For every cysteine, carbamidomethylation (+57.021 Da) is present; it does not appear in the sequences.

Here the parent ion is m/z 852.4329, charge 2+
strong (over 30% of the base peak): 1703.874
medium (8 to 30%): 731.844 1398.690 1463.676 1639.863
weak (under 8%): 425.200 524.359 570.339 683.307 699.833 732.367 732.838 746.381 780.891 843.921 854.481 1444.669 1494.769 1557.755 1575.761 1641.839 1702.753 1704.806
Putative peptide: KLPGKGWEHM(+15.99)VYDK
Certainty: 90%
PTMs: oxidation on M10
Chemical formula: C78H118N20O21S
Calculated monoisotopic mass: 1702.8501 Da
Matched intensity: 18%
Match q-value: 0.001
Stretches of unproven order: G4-K5, G6-V11, Y12-D13
Explained peaks: 425.200 is y(3) +YDK; 683.307 is y(11) 2+; 731.844 is y(12) 2+ +P; 1575.761 is y(13) +L; 524.359 is b(5); 1557.755 is b(13); 1398.690 is y(12)-CH4SO; 1444.669 is y(12)-H2O; 843.921 is p-NH3 2+

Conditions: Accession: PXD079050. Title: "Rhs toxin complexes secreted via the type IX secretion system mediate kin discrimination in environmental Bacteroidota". Source species: Chryseobacterium nematophagum. enzyme=trypsin. The instrument was timsTOF HT.